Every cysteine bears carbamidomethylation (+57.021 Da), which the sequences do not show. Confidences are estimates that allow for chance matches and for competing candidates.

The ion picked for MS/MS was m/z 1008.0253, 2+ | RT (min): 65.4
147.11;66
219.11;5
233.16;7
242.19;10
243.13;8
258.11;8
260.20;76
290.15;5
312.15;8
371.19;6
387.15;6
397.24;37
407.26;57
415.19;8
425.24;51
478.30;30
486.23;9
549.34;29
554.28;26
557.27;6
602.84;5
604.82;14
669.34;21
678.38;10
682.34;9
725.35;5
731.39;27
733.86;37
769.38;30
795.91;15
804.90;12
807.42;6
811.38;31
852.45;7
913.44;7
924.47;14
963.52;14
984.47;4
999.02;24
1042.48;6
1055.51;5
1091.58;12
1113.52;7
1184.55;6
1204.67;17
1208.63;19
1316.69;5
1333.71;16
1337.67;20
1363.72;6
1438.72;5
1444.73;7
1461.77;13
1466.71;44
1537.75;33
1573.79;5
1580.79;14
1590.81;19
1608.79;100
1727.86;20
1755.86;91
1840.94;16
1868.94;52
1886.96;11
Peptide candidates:
#1 [Gln->pyro-Glu]-QSLIEQELQREEAAFLK: 99%
PTMs: cyclisation to pyroglutamate on the N-terminus | Formula: C89H143N23O30 | Calculated monoisotopic mass: 2014.0371 Da | Error: -0.5 ppm | Share of listed intensity explained: 95% | Backbone bonds with an ion: 14 of 16 | Source protein: Alanine--tRNA ligase (alaS, P74423) | Protein positions: 347-363 | Precursor neutral mass: 2014.036 Da | Order not fixed by the main ion series: Q1-L3
Fragment annotation:
y1	147.11
y2	260.20
y3	407.26
y4	478.30
y5	549.34
y6	678.38
y7	807.42
y8	963.52
y9	1091.58
y10	1204.67
y10^2+	602.84
y11	1333.71
y12	1461.77
y12^2+	731.39
y13	1590.81
y13^2+	795.91
y14^2+	852.45
b3	312.15
b4	425.24
b5	554.28
b6	682.34
b7	811.38
b8	924.47
b10	1208.63
b10^2+	604.82
b11	1337.67
b11^2+	669.34
b12	1466.71
b12^2+	733.86
b13	1537.75
b13^2+	769.38
b14	1608.79
b14^2+	804.90
b15	1755.86
b16	1868.94
y2-H2O	242.19
y11-NH3	1316.69
y12-NH3	1444.73
y13-NH3	1573.79
b12-NH3^2+	725.35
a4	397.24
a12	1438.72
a14	1580.79
a15	1727.86
a16	1840.94
p-H2O^2+	999.02
internal AF	219.11
internal IE	243.13
internal EQ	258.11
internal AAF	290.15
internal IEQ	371.19
internal EQE	387.15
internal REE	415.19
internal REEA	486.23

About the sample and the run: Species of origin: Synechocystis sp. PCC 6803 substr. GT-I. The study asks why oscillating transcription under day-night cycles does not translate into oscillating protein levels in cyanobacteria. Synechocystis sp. PCC 6803 was grown in a turbidostat photobioreactor under an artificial sinusoidal day-night light regime and sampled at five diurnal time points in duplicate. The runs are the shotgun proteomics layer of a transcriptome, translatome and proteome comparison. Experimental condition: strain: PCC 6803 substrain GT-I; material: cells; medium: BG-11; setting: turbidostat photobioreactor, artificial day-night light regime, 7% CO2. The proteins had been digested by trypsin. Instrument: Q Exactive HF, HCD.